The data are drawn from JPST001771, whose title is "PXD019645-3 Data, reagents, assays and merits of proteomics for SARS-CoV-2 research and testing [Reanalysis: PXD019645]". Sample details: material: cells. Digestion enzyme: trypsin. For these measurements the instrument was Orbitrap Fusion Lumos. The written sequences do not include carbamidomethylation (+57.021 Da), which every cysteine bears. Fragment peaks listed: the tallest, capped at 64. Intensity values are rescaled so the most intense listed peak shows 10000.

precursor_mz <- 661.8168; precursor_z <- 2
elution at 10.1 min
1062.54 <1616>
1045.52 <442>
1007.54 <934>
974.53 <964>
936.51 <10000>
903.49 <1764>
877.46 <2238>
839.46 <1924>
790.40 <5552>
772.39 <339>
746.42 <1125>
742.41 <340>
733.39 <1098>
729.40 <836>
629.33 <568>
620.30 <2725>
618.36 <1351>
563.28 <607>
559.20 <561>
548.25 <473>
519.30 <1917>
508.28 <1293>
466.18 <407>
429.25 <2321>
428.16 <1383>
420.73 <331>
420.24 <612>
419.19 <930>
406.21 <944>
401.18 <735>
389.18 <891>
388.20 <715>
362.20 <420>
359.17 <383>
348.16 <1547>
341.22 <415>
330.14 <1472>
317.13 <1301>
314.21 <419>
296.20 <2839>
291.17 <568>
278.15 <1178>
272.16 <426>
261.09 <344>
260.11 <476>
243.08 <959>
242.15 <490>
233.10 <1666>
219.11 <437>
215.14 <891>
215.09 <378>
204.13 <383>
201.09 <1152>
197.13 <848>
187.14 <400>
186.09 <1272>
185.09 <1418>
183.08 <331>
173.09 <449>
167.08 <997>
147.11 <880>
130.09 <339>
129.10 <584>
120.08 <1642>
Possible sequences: {"EMGQMQVLQMK": "99%"}
Modified residues: none
Chemical formula: C54H95N15O17S3
Monoisotopic mass: 1321.6192 Da
Explained intensity: 29%
Cleavages seen: 8 of 10
Precursor neutral mass: 1321.619 Da
Annotation: 129.10 = y1-18, 130.09 = y1-17, 147.11 = y1, 233.10 = a2, 243.08 = b2-18, 261.09 = b2, 278.15 = y2, 317.13 = internal MGQ, 341.22 = internal QVL, 359.17 = internal MQV, 388.20 = y3-18, 389.18 = y3-17, 406.21 = y3, 428.16 = b4-18, 519.30 = y4, 559.20 = b5-18, 618.36 = y5, 729.40 = y6-17, 746.42 = y6, 877.46 = y7, 1045.52 = y9-17, 1062.54 = y9
Probably mixed in: EAFAIGLGGGSASGK, charge 2, m/z 661.34; its peaks: 201.09 = b2, 204.13 = y2, 291.17 = y3, 348.16 = b3, 362.20 = y4, 419.19 = b4, 563.28 = y7, 620.30 = y8, 733.39 = y9, 790.40 = y10, 903.49 = y11, 974.53 = y12